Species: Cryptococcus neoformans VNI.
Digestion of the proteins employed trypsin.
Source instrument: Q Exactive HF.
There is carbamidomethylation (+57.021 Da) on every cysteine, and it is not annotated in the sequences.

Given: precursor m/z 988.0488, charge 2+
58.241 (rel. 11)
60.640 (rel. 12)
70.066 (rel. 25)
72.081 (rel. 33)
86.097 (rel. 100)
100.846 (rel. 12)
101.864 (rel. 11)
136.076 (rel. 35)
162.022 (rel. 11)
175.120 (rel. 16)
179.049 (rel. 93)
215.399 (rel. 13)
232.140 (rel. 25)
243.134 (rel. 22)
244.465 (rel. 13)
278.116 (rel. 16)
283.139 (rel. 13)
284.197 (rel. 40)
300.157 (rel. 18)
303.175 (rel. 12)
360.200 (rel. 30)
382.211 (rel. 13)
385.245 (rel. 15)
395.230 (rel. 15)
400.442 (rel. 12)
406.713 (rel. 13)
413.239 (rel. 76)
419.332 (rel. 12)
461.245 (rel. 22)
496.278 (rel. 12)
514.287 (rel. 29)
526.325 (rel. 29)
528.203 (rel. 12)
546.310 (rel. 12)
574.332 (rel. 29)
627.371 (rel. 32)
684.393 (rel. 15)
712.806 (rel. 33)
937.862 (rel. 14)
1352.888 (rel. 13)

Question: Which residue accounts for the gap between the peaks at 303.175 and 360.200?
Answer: That is a gap of 57.025, so it matches glycine (G) (residue mass 57.021).

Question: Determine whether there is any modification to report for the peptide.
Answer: Modifications to report: none.

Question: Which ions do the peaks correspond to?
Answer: y1 +R 175.12, y2 +G 232.14, y3 +A 303.18, y4 +G 360.20, y5 +T 461.25, y6 +L 574.33, b3 +GII 284.20, b4 +E 413.24, b5 +L 526.33, b6 +T 627.37, b7 +G 684.39, b4-H2O 395.23, a4 385.25, internal-IE 243.13, imm. P 70.07, imm. V 72.08, imm. L/I 86.10, imm. Y 136.08

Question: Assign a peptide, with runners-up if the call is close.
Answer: GIIELTGPYGLSTVLTGAGR, high, 99%

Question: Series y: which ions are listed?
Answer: y1, y2, y3, y4, y5 and y6.

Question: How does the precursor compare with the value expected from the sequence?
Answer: m/z (calc) = 988.0466; error = +2.3 ppm.